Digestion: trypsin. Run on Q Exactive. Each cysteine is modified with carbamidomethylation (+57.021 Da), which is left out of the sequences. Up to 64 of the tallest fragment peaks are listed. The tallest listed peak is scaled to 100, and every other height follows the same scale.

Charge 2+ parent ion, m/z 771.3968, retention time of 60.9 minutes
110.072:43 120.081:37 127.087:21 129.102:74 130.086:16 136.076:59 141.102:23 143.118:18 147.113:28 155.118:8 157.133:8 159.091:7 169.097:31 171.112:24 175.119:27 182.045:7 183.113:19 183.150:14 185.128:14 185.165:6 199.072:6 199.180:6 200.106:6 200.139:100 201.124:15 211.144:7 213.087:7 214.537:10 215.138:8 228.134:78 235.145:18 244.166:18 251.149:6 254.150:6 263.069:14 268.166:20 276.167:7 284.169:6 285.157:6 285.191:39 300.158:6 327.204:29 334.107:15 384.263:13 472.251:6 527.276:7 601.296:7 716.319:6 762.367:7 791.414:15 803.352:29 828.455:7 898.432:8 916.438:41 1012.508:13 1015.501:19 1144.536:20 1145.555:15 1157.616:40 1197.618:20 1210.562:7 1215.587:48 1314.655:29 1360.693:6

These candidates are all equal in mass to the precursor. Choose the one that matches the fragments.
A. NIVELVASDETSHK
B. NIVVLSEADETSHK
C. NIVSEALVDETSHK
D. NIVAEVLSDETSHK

Final answer: D, NIVAEVLSDETSHK. Matches (b and y ions) = 10 for A, 9 for B, 9 for C and 14 for D.

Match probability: 99%
Fragment matches: immonium H = 110.072 | y1-H2O = 129.102 | y1-NH3 = 130.086 | VA-CO internal = 143.118 | y1 = 147.113 | VA internal = 171.112 | LS-H2O internal = 183.113 | a2 = 200.139 | LS internal = 201.124 | b2 = 228.134 | y2 = 284.169 | b3 = 327.204 | y4 = 472.251 | b5 = 527.276 | y5 = 601.296 | y6 = 716.319 | y7 = 803.352 | y8-H2O = 898.432 | y8 = 916.438 | y9 = 1015.501 | y10 = 1144.536 | y11 = 1215.587 | y12 = 1314.655